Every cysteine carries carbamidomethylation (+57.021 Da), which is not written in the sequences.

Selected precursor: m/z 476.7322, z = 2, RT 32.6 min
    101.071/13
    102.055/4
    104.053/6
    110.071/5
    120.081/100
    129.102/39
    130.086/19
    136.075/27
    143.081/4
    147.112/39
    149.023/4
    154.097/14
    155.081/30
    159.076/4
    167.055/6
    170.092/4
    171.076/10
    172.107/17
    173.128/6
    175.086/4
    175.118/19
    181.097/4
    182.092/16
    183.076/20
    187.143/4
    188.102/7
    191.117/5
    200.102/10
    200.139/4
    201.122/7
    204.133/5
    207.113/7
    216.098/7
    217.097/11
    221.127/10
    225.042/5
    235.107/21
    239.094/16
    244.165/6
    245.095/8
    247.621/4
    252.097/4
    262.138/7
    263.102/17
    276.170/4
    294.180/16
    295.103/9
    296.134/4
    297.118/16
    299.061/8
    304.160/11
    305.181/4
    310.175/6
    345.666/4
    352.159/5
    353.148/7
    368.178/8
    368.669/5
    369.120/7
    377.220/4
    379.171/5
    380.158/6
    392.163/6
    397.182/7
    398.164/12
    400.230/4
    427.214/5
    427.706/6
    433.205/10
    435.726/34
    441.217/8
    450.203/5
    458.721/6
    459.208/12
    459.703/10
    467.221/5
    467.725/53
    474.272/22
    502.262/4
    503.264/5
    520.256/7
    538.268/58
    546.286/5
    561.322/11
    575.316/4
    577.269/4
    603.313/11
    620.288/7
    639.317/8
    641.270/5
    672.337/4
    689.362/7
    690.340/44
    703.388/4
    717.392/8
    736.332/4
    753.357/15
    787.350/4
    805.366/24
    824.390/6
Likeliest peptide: QANTPM(ox)FK [near certain, 99%]
Modified residues: oxidation on M6
Monoisotopic mass: 951.4484 Da
Error: +1.5 ppm
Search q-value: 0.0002
Organism: Marchantia polymorpha
Measured neutral mass: 951.450 Da
Stretches of unproven order: none
Peak identities: imm F (120.08) | y4 (538.27) | precursor-H2O++ (467.73) | y1-H2O (129.10) | y1 (147.11) | y4-CH4SO (474.27) | b2-NH3 (183.08) | y1-NH3 (130.09) | a2 (172.11) | b2-H2O (182.09) | b3-NH3 (297.12) | y2 (294.18) | y6 (753.36) | a1 (101.07) | b4-NH3 (398.16) | b2 (200.10) | y3 (441.22) | int. PM(ox) (245.10) | y6-H2O++ (368.18) | y5 (639.32) | int. NT (216.10) | b4-H2O (397.18) | y6-CH4SO (689.36) | y4-H2O (520.26) | int. NT-CO (188.10) | imm M (104.05) | int. PM(ox)F (392.16) | y7 (824.39) | y6-NH3++ (368.67) | b6-H2O (641.27) | y5-CH4SO (575.32) | y2-H2O (276.17) | y3-CH4SO (377.22) | b3-H2O (296.13) | y6-NH3 (736.33)
Probably mixed in: FDSGIEER/2 at m/z 476.72, with y1 (175.12) | b2 (263.10) | y2 (304.16) | y3 (433.21) | y4 (546.29) | y6 (690.34) | y7 (805.37)

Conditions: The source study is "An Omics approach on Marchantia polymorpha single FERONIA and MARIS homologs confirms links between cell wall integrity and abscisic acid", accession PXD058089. The biological source of the sample is Marchantia polymorpha. Sample details: run type: fraction series; material: thallus with rhizoids; pooled conditions: Tak-1, Tak-2, Mpfer-1, Mpmri-1; extract: strong cation exchange fractionation; fraction: SCX fraction 6. The peptides result from digestion with trypsin. Instrument: Q Exactive Plus (fragmentation by HCD).